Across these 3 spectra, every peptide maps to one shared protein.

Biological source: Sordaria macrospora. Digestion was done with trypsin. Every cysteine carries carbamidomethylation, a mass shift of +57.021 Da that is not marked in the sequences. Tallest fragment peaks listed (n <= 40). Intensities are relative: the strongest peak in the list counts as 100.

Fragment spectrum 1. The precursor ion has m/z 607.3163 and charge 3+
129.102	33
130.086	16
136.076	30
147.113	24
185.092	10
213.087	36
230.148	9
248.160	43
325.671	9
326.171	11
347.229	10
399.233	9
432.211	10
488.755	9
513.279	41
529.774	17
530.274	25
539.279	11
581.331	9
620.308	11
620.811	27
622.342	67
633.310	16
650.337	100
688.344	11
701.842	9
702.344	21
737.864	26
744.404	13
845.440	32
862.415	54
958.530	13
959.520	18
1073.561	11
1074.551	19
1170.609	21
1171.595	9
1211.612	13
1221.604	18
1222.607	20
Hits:
* RIENHPDITYYAVTK - almost certain
What each peak is: 129.10 = y1-H2O | 130.09 = y1-NH3 | 136.08 = immonium Y | 147.11 = y1 | 185.09 = internal PD-CO | 213.09 = internal PD | 230.15 = y2-H2O | 248.16 = y2 | 325.67 = b5^2 | 326.17 = internal PDI | 347.23 = y3 | 399.23 = b3 | 513.28 = b4 | 529.77 = b9-H2O^2 | 581.33 = y5 | 620.31 = b10^2 | 622.34 = a5 | 633.31 = b5-NH3 | 650.34 = b5 | 701.84 = b11^2 | 702.34 = y12-H2O^2 | 744.40 = y6 | 845.44 = y7 | 862.42 = b7 | 958.53 = y8 | 1073.56 = y9 | 1170.61 = y10 | 1221.60 = b10-H2O | 1222.61 = b10-H2O 13C

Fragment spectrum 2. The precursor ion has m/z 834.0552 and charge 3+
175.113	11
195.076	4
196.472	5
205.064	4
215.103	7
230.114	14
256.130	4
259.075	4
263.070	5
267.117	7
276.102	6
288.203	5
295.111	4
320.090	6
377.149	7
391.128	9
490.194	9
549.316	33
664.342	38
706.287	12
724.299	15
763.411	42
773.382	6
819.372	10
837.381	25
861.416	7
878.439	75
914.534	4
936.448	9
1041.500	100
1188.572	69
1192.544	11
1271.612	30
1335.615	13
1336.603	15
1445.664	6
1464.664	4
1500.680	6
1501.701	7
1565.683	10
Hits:
* VDM[+15.9949]GASFIVTQM[+15.9949]FYDVDNFLR - almost certain
What each peak is: 205.06 = internal M[+15.9949]G | 215.10 = b2 | 230.11 = internal TQ | 263.07 = internal DM[+15.9949] | 267.12 = internal M[+15.9949]F-CO | 276.10 = internal QM[+15.9949] | 288.20 = y2 | 295.11 = internal M[+15.9949]F | 320.09 = internal DM[+15.9949]G | 377.15 = internal TQM[+15.9949] | 391.13 = internal DM[+15.9949]GA | 490.19 = b5 | 549.32 = y4 | 664.34 = y5 | 706.29 = b7-H2O | 724.30 = b7 | 763.41 = y6 | 773.38 = b8-CH4SO | 819.37 = b8-H2O | 837.38 = b8 | 861.42 = y7-NH3 | 878.44 = y7 | 936.45 = b9 | 1041.50 = y8 | 1188.57 = y9 | 1192.54 = y20-NH3^2 | 1271.61 = y10-CH4SO | 1335.62 = y10 | 1445.66 = y11-H2O

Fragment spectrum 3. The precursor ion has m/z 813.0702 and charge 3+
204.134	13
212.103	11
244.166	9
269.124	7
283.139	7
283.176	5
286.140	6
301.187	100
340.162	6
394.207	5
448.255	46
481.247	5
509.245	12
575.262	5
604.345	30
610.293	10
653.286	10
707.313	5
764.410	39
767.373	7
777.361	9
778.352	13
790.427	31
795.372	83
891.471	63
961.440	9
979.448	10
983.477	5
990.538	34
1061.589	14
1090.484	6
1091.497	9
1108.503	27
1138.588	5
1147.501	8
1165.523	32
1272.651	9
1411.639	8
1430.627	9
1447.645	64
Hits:
* SGNLHTNAPSEGPNAVTWGVFPGK - almost certain
What each peak is: 204.13 = y2 | 212.10 = internal PN | 269.12 = internal GPN | 283.14 = internal NAP | 283.18 = y3-H2O | 301.19 = y3 | 340.16 = internal GPNA | 448.26 = y4 | 481.25 = a5 | 509.25 = b5 | 604.35 = y6 | 610.29 = b6 | 707.31 = b7-NH3 | 767.37 = a8 | 777.36 = b8-H2O | 778.35 = b8-NH3 | 790.43 = y7 | 795.37 = b8 | 891.47 = y8 | 961.44 = b10-H2O | 979.45 = b10 | 990.54 = y9 | 1090.48 = b11-H2O | 1108.50 = b11 | 1147.50 = b12-H2O | 1165.52 = b12 | 1430.63 = b15-NH3 | 1447.65 = b15

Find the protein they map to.
MTHFR SAM-binding regulatory domain-containing protein (SMACR_00862, A0A8S9A7I5).

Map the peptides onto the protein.
VDMGASFIVTQMFYDVDNFLR (137-157), RIENHPDITYYAVTK (438-452), SGNLHTNAPSEGPNAVTWGVFPGK (453-476).

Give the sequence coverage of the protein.
Covered residues: 60/568 (11%).